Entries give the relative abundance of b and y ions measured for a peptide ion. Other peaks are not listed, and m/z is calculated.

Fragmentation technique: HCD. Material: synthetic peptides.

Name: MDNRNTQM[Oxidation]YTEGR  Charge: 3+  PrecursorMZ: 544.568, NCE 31
175.12   0.18 (y1)
231.62   0.04 (y4²⁺)
232.14   0.37 (y2)
247.07   0.19 (b2)
313.15   0.05 (y5²⁺)
361.18   0.26 (y3)
366.66   0.19 (b6²⁺)
386.67   0.04 (y6²⁺)
430.69   0.21 (b7²⁺)
462.23   0.80 (y4)
504.21   0.17 (b8²⁺)
625.29   1.00 (y5)
631.26   0.22 (b5)
636.29   0.13 (y10²⁺)
693.31   0.52 (y11²⁺)
732.31   0.18 (b6)
750.83   0.77 (y12²⁺)
772.33   0.52 (y6)
860.37   0.24 (b7)
1007.40   0.09 (b8)

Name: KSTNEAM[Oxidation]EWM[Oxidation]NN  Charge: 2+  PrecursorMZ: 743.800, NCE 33
133.06   0.57 (y1)
159.09   0.66 (imm(W))
216.13   0.12 (b2)
247.10   1.00 (y2)
317.18   0.05 (b3)
389.67   0.09 (b7²⁺)
394.14   0.61 (y3)
431.22   0.10 (b4)
454.19   0.12 (b8²⁺)
547.23   0.20 (b9²⁺)
560.27   0.34 (b5)
580.22   0.19 (y4)
620.75   0.16 (b10²⁺)
631.30   0.38 (b6)
778.34   0.32 (b7)
907.38   0.83 (b8)
1093.46   0.44 (b9)
1240.50   0.12 (b10)

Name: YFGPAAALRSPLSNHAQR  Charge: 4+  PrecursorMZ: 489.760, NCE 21
311.14   0.09 (b2)
368.16   0.02 (b3)
530.29   0.12 (y15³⁺)
549.30   1.00 (y16³⁺)
598.32   0.15 (y17³⁺)
639.85   0.01 (y11²⁺)
675.37   0.02 (y12²⁺)
710.89   0.02 (y13²⁺)
746.41   0.02 (y14²⁺)

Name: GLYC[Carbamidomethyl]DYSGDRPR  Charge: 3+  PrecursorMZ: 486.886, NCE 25
171.11   0.08 (b2)
334.18   0.02 (b3)
425.71   0.10 (y7²⁺)
428.27   0.03 (y3)
483.23   0.22 (y8²⁺)
563.24   0.59 (y9²⁺)
644.77   1.00 (y10²⁺)